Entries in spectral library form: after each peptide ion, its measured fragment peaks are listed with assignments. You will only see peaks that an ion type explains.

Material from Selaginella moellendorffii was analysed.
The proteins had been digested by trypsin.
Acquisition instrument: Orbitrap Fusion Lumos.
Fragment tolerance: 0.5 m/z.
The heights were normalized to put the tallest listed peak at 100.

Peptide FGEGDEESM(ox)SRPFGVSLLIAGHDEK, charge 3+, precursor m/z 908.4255
656.5:20[y6] 769.5:34[y7] 882.6:42[y8] 981.0:59[y18(2+)] 998.2:17[b9]
1045.4:45[y19(2+)] 1167.4:28[y21(2+) or b22(2+)] 1196.0:100[y22(2+)] 1225.1:66[b23(2+)]
Confidence: confident, 99%

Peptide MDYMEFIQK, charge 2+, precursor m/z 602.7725
410.4:16[b3] 535.6:21[y4] 593.9:100[p-18(2+)] 664.5:28[y5] 665.6:10[y5 M+1]
670.3:9[b5] 795.6:30[y6] 796.6:13[y6 M+1] 958.7:45[y7] 959.7:26[y7 M+1]
1058.7:21[b8] 1073.7:18[y8] 1074.7:9[y8 M+1]
Confidence: confident, 99%

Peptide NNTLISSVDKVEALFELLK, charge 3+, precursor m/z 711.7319
649.5:45[y5] 650.9:65[b12(2+)] 652.9:34[y11(2+)] 789.7:28[y14(2+)] 833.7:25[y7]
846.4:100[y15(2+)] 902.6:57[y16(2+)] 953.5:89[y17(2+)] 962.8:39[y8] 963.8:21[y8 M+1]
994.5:35[b18(2+)]
Confidence: confident, 99%

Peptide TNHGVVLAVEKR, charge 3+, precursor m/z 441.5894
432.2:100[y3] 486.2:24[y9(2+)] 531.5:11[y4] 554.6:39[y10(2+)] 602.6:10[y5]
608.5:8[b6] 715.7:4[y6] 721.6:4[b7]
Confidence: confident, 99%